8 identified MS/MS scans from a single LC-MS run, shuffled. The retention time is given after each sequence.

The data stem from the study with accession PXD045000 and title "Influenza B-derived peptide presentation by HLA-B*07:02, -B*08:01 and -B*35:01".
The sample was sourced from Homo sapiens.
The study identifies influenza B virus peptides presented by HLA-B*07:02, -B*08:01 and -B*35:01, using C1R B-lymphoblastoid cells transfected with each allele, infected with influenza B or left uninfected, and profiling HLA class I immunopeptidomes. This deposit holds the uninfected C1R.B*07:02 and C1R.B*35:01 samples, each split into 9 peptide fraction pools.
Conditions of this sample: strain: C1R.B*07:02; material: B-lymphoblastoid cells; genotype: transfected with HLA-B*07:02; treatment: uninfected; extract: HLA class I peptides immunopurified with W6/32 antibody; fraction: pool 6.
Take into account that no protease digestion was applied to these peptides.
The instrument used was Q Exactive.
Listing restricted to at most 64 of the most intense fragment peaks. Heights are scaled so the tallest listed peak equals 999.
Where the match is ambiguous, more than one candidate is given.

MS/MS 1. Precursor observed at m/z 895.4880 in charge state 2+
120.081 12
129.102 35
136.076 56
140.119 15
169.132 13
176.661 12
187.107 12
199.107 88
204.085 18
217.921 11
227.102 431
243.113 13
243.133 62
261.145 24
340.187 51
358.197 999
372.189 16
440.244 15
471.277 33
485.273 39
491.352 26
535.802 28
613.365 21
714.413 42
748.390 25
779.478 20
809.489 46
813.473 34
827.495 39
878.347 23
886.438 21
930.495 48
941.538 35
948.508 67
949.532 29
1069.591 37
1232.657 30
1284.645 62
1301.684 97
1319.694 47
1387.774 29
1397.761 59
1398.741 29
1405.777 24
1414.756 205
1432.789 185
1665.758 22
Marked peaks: y2 at 261.145; y3 at 358.197; y4 at 471.277; b2 at 187.107; b4 at 372.189; b5 at 485.273; b6 at 613.365; b7 at 714.413; b8 at 827.495; b9 at 941.538; b10 at 1069.591; b11 at 1232.657; b12 at 1319.694; b13 at 1432.789; y2-H2O at 243.133; y3-H2O at 340.187; b8-H2O at 809.489; b12-H2O at 1301.684; b13-H2O at 1414.756; PE-CO internal at 199.107; PE internal at 227.102; Y immonium at 136.076
Putative IDs:
1. VSANLKTLNQYSIPEI (0.99)
tR = 59.9 min

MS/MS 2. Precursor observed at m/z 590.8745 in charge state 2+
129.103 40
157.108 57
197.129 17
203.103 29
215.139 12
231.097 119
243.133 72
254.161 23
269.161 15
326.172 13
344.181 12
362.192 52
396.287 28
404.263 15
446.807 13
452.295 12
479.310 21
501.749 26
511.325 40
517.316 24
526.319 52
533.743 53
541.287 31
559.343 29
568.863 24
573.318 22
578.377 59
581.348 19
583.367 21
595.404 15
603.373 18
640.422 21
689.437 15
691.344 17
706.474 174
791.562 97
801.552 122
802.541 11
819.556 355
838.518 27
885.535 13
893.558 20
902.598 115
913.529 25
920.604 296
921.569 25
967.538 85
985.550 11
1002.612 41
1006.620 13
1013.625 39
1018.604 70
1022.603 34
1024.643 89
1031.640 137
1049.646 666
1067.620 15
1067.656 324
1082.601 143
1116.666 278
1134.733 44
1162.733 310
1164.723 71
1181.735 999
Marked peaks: y3 at 362.192; y5 at 603.373; y9 at 1024.643; b2 at 254.161; b4 at 479.310; b5 at 578.377; b6 at 706.474; b7 at 819.556; b8 at 920.604; b9 at 1049.646; y2-H2O at 243.133; y3-H2O at 344.181; y9-H2O at 1006.620; b7-H2O at 801.552; b8-H2O at 902.598; b8-NH3^2+ at 452.295; b9-H2O at 1031.640; a7 at 791.562
Putative IDs:
1. RPPKVKITEL (0.99)
tR = 26.8 min

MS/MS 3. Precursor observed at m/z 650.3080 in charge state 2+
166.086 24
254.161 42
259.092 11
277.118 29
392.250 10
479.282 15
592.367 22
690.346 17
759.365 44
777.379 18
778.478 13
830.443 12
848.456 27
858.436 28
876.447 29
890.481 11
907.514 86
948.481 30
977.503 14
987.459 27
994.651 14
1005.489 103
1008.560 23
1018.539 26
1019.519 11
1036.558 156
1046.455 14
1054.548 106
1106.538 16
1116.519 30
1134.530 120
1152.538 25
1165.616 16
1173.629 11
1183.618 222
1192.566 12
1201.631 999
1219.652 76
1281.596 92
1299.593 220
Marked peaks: y1 at 166.086; b5 at 690.346; b6 at 777.379; b7 at 876.447; b8 at 1005.489; b9 at 1134.530; y2-H2O at 277.118; b6-H2O at 759.365; b7-H2O at 858.436; b9-H2O at 1116.519; a7 at 848.456; a9 at 1106.538
Putative IDs:
1. MPWFKSVEEF (0.99)
tR = 38.5 min

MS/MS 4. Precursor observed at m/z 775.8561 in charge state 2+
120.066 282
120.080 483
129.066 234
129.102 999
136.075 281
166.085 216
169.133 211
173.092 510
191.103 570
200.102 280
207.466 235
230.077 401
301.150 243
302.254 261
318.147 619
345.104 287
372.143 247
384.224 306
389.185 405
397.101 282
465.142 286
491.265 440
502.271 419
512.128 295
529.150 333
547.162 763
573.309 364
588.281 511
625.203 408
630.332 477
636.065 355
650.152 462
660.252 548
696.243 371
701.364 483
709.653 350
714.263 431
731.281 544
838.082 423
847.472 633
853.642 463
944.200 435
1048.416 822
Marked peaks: y1 at 120.066; y2 at 191.103; b2 at 230.077; b3 at 345.104; b5 at 547.162; b6 at 660.252; b7 at 731.281; b10 at 1048.416; y2-H2O at 173.092; y4-H2O at 301.150; b5-H2O at 529.150; b7-NH3 at 714.263; AGA internal at 200.102; LGM(ox) internal at 318.147; ALGM(ox) internal at 389.185
Putative IDs:
1. DNDSDLALGM(ox)LAGAAT (0.99)
tR = 72.3 min

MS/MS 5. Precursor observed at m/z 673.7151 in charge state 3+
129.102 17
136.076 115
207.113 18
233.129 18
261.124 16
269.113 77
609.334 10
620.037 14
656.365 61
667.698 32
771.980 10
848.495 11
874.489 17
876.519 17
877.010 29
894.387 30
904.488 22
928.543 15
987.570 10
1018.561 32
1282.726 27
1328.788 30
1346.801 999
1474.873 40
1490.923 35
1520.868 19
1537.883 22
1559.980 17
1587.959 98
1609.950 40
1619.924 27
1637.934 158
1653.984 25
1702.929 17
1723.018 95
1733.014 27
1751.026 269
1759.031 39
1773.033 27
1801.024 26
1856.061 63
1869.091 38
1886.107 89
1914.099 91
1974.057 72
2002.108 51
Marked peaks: y2 at 269.113; y5 at 609.334; y7 at 874.489; y8 at 987.570; y13^2+ at 771.980; y15 at 1759.031; y16 at 1856.061; y16^2+ at 928.543; b2 at 261.124; b8 at 904.488; b11 at 1282.726; b14 at 1637.934; b15 at 1751.026; b16 at 1914.099; y14-H2O at 1653.984; b13-H2O at 1520.868; b14-H2O at 1619.924; b15-H2O at 1733.014; a2 at 233.129; a14 at 1609.950; a16 at 1886.107; parent-H2O^3+ at 667.698; Y immonium at 136.076
Putative IDs:
1. YPSEKSLVKLHKQVIYS (0.99)
tR = 32.3 min

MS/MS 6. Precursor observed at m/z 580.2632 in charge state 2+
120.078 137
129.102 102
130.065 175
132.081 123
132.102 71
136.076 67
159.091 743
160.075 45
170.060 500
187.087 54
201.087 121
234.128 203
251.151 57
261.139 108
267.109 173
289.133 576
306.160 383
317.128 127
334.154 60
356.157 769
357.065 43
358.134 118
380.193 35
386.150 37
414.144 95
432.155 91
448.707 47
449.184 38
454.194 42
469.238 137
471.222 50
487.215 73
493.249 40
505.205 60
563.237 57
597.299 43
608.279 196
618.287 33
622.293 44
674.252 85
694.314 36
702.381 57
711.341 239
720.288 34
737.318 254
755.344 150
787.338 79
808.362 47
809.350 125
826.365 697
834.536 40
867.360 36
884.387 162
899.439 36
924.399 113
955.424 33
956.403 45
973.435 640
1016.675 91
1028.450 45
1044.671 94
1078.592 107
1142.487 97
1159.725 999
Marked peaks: y3 at 356.157; y4 at 469.238; y5 at 597.299; y6 at 711.341; y7 at 826.365; y8 at 973.435; y8^2+ at 487.215; b2 at 334.154; b3 at 449.184; b7^2+ at 471.222; y2-H2O at 201.087; y6-NH3 at 694.314; y7-H2O at 808.362; y7-NH3 at 809.350; y8-H2O at 955.424; y8-NH3 at 956.403; b5-NH3 at 674.252; b6-NH3 at 787.338; b7-NH3 at 924.399; a2 at 306.160; IH internal at 251.151; HE internal at 267.109; DNQ internal at 358.134; IHE internal at 380.193; NQIH internal at 493.249; FDNQ internal at 505.205; F immonium at 120.078; W immonium at 159.091
Putative IDs:
1. WFDNQIHEA (0.99)
tR = 42.5 min

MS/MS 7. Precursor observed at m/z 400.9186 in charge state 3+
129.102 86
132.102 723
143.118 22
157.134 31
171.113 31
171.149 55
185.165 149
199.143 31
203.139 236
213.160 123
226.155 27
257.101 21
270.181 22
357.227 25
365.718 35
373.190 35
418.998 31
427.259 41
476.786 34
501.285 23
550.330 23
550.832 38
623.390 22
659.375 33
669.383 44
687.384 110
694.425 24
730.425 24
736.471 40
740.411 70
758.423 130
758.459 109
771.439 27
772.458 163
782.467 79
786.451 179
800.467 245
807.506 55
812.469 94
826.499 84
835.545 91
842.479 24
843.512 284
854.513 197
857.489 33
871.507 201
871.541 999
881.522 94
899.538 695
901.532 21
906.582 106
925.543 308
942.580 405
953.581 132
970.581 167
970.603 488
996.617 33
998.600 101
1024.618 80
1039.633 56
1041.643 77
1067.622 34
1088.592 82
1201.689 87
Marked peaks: y1 at 132.102; y2 at 203.139; b2 at 226.155; b3 at 373.190; b4 at 501.285; b6 at 687.384; b7 at 800.467; b8 at 899.538; b9 at 998.600; b6-CH4SO at 623.390; b7-CH4SO at 736.471; b8-H2O at 881.522; a8 at 871.541; VVA internal at 270.181
Putative IDs:
1. KPM(ox)KSVLVVAL (0.99)
tR = 37.7 min

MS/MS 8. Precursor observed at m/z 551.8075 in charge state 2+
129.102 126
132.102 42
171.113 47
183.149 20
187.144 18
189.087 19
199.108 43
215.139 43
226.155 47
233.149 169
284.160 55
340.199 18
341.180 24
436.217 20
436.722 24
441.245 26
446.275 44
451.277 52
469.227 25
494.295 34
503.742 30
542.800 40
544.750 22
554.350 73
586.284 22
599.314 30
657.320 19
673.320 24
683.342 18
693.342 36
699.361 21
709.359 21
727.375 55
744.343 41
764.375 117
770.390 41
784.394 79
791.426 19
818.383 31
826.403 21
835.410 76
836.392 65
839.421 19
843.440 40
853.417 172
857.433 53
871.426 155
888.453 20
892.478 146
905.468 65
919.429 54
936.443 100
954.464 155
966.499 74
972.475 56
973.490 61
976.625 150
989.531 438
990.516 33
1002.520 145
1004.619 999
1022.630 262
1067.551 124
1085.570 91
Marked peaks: y7 at 693.342; y8 at 764.375; y9 at 892.478; y10 at 989.531; b7 at 699.361; b8 at 770.390; b9 at 857.433; b6-NH3^2+ at 284.160; b7-H2O^2+ at 341.180; b9-H2O at 839.421; a2 at 183.149; parent-H2O^2+ at 542.800
Putative IDs:
1. IPKASSDASKV (0.99)
Probable second peptide in the scan: TPNKASQGSTL (2+, m/z 552.29): y1 at 132.102; b2 at 199.108; y2 at 233.149; b4 at 441.245; b6 at 599.314; b7 at 727.375; b8 at 784.394; y8 at 791.426; b9 at 871.426; y9 at 905.468; b10 at 972.475; y10 at 1002.520
tR = 20.9 min